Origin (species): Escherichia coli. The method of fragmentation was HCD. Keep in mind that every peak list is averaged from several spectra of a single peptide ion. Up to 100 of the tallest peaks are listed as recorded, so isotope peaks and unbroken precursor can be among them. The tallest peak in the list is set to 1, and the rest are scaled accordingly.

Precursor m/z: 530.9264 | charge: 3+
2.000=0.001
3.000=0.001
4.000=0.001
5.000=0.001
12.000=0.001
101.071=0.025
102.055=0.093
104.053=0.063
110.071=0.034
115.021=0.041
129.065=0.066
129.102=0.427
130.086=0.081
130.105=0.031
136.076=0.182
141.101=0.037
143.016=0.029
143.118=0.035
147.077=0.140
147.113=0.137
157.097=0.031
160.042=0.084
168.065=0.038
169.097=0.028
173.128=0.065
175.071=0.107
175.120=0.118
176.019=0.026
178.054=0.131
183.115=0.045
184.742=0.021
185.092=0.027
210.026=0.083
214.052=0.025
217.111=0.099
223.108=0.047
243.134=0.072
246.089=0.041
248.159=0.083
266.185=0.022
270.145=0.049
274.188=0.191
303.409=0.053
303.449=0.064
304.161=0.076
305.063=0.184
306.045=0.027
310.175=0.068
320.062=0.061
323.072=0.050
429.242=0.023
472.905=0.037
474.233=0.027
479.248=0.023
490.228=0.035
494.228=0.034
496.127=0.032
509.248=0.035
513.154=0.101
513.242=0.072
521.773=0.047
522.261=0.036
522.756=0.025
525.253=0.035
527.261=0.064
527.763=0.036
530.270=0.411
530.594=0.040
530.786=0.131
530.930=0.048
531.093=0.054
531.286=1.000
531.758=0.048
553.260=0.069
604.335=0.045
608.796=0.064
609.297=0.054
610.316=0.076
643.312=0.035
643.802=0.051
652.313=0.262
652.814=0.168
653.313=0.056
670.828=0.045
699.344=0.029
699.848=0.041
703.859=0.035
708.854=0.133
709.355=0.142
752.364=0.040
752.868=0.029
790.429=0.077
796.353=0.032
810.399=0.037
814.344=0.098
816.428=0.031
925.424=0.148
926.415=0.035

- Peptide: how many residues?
  Length: 14 residues.

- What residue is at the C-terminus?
  K (lysine).

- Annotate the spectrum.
  147.113 y1, 310.175 y2, 610.316 y5, 810.399 y7, 925.424 y8, 527.261 y9 2+, 608.796 y10 2+, 652.313 y11 2+, 708.854 y12 2+, 472.905 y12 3+, 752.364 y13 2+, 175.071 b2, 129.102 y1-H2O, 130.086 y1-NH3, 643.312 y11-H2O 2+, 643.802 y11-NH3 2+, 699.848 y12-H2O 2+, 270.145 b3-H2O, 147.077 a2, 525.253 precursor-NH3 3+, 530.930 precursor 3+, 494.228 int. SYKD, 102.055 imm(E), 136.076 imm(Y), 130.105 y1-H2O isotope, 527.763 y9 2+ isotope, 609.297 y10 2+ isotope, 652.814 y11 2+ isotope, 653.313 y11 2+ 2nd isotope, 709.355 y12 2+ isotope, 752.868 y13 2+ isotope, 926.415 y8 isotope

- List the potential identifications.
  - SSLSYKDAEGDKYK 0.99